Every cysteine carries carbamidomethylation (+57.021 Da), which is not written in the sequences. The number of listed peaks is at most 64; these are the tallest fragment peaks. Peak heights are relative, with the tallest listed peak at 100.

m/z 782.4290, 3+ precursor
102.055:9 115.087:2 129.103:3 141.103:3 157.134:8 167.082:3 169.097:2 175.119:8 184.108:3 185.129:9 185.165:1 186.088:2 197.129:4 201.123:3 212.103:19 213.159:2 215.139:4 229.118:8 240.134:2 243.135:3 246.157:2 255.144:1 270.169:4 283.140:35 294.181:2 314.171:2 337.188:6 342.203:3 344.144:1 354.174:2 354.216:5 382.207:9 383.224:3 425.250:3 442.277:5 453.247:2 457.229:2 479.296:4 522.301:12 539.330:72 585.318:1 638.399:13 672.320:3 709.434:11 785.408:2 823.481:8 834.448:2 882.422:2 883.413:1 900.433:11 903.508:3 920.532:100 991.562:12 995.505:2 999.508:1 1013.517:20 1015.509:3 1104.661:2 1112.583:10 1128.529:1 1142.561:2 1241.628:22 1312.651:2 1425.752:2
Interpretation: LAEDKDLDLVEIAPNAVPPVAR
Conf.: 0.99
Modified residues: none; Elemental formula: C104H173N27O34; Mass error: +0.6 ppm; Intensity explained: 91%; Backbone bonds with an ion: 17 of 21; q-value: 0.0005; Protein's organism: Cupriavidus necator
Assigned peaks:
102.055 9 imm(E)
115.087 2 unknown
129.103 3 unknown
141.103 3 internal-AP-CO
157.134 8 a2
167.082 3 unknown
169.097 2 internal-AP
175.119 8 y1
184.108 3 internal-PN-CO
185.129 9 b2
185.165 1 internal-LV-CO
186.088 2 internal-NA
197.129 4 internal-VP
201.123 3 internal-DL-CO
212.103 19 internal-PN
213.159 2 internal-LV
215.139 4 internal-EI-CO
229.118 8 internal-DL
240.134 2 unknown
243.135 3 internal-EI
246.157 2 y2
255.144 1 unknown
270.169 4 y5²⁺
283.140 35 internal-APN
294.181 2 internal-VPP
314.171 2 b3
337.188 6 unknown
342.203 3 internal-LDL
344.144 1 internal-DLD
354.174 2 unknown
354.216 5 unknown
382.207 9 internal-PNAV
383.224 3 unknown
425.250 3 y4-NH3
442.277 5 y4
453.247 2 unknown
457.229 2 internal-DLDL
479.296 4 unknown
522.301 12 y5-NH3
539.330 72 y5
585.318 1 unknown
638.399 13 y6
672.320 3 b6
709.434 11 y7
785.408 2 b7
823.481 8 y8
834.448 2 unknown
882.422 2 b8-H2O
883.413 1 b8-NH3
900.433 11 b8
903.508 3 y9-NH3
920.532 100 y9
991.562 12 y10
995.505 2 b9-H2O
999.508 1 unknown
1013.517 20 b9
1015.509 3 unknown
1104.661 2 y11
1112.583 10 b10
1128.529 1 unknown
1142.561 2 unknown
1241.628 22 b11
1312.651 2 unknown
1425.752 2 b13

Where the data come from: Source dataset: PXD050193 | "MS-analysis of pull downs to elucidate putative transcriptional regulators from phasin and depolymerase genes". Sampled organism(s): Cupriavidus necator H16. Conditions of this sample: strain: Re2058/pCB113 (derived from H16); material: promoter pull-down eluate from crude protein extract; medium: mineral salts medium with canola oil and urea; treatment: promoter DNA pull-down. Digest: trypsin. The instrument was Q Exactive HF. The software merged each recognised isotope cluster into one peak at charge 1.